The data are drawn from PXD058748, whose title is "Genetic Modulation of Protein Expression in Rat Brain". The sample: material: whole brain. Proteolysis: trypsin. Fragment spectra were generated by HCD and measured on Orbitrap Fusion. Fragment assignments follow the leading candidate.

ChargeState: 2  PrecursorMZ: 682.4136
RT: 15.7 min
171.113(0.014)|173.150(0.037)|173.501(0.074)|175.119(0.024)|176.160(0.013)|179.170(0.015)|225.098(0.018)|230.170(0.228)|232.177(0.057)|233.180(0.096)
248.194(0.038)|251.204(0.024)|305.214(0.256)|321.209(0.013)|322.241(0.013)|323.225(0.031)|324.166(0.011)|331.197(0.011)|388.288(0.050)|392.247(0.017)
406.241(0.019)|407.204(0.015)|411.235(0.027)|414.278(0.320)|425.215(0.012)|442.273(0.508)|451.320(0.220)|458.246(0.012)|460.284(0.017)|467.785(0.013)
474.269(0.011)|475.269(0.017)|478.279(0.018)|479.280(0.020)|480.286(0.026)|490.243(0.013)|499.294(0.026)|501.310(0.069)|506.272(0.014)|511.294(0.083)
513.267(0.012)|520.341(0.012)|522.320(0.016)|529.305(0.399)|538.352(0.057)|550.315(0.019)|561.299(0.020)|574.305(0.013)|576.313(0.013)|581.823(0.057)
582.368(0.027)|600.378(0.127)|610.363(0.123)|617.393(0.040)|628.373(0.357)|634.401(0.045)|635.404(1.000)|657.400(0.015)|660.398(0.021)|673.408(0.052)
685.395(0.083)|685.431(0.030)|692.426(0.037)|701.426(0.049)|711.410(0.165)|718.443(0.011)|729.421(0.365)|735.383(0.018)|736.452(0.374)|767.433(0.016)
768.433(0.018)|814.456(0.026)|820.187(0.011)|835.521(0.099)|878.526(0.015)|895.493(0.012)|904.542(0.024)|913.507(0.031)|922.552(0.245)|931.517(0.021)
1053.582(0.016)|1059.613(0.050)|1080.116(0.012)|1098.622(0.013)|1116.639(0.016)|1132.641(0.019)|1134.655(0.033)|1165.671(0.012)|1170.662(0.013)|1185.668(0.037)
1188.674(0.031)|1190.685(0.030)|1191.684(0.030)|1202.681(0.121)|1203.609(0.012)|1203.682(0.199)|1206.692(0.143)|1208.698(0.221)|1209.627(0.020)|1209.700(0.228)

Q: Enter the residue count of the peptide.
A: Its length is 7 residues.

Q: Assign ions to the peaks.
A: 305.214 intact tag, 414.278 a1, 442.273 b1, 451.320 y1, 501.310 a2, 511.294 b2-H2O, 520.341 y2-H2O, 529.305 b2, 538.352 y2, 600.378 a3, 610.363 b3-H2O, 617.393 y3-H2O, 628.373 b3, 635.404 y3, 673.408 p-H2O 2+, 701.426 a4, 711.410 b4-H2O, 718.443 y4-H2O, 729.421 b4, 736.452 y4, 835.521 y5, 895.493 b6-H2O, 904.542 y6-H2O, 913.507 b6, 922.552 y6

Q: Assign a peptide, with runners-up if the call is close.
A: [TMTpro]-HSVTPSK[TMTpro]
Confidence: confident

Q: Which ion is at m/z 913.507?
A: The ion b6 gives the peak at m/z 913.507; it corresponds to the first 6 residues (HSVTPS), charge 1+.

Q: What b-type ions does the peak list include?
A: b1, b2, b3, b4 and b6.

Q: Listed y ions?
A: y1, y2, y3, y4, y5 and y6.